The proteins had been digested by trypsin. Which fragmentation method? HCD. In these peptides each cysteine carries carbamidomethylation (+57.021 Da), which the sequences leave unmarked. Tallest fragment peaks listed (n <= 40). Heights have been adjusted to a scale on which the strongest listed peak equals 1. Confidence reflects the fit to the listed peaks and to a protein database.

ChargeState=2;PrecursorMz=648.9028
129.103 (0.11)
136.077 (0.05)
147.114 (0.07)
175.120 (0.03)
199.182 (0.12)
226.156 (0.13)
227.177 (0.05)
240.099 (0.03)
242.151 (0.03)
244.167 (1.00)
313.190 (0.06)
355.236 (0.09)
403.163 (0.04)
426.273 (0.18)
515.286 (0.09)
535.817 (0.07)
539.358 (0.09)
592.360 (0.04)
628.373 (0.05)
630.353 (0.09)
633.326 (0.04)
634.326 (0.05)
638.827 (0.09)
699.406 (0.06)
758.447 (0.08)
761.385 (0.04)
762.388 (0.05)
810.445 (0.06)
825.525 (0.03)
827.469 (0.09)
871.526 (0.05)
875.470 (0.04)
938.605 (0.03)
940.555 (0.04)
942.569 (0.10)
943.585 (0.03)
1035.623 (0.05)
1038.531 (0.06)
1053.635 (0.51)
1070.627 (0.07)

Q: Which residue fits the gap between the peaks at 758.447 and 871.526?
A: The gap equals 113.079 and corresponds to leucine or isoleucine (L/I), which has a residue mass of 113.084.

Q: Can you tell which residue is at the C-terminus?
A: Lysine, K.

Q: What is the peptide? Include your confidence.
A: IIQALKGTIDPK 0.99

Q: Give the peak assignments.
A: 129.103: y1-H2O | 147.114: y1 | 199.182: a2 | 226.156: y2-H2O | 227.177: b2 | 242.151: internal IQ | 244.167: y2 | 313.190: internal IQA | 355.236: b3 | 426.273: b4 | 535.817: y10^2 | 539.358: b5 | 592.360: y11^2 | 630.353: y6 | 758.447: y7 | 825.525: b8 | 871.526: y8 | 938.605: b9 | 942.569: y9 | 1035.623: b10-H2O | 1053.635: b10 | 1070.627: y10

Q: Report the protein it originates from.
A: Importin-8 (IPO8, O15397), residues 6 to 17.

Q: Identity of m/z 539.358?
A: The ion at m/z 539.358 is b5, corresponding to the first 5 residues (IIQAL), charge 1+.

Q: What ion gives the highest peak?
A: What appears at m/z 244.167 is y2, namely the last 2 residues (PK), charge 1+.

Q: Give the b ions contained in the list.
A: b2, b3, b4, b5, b8, b9 and b10.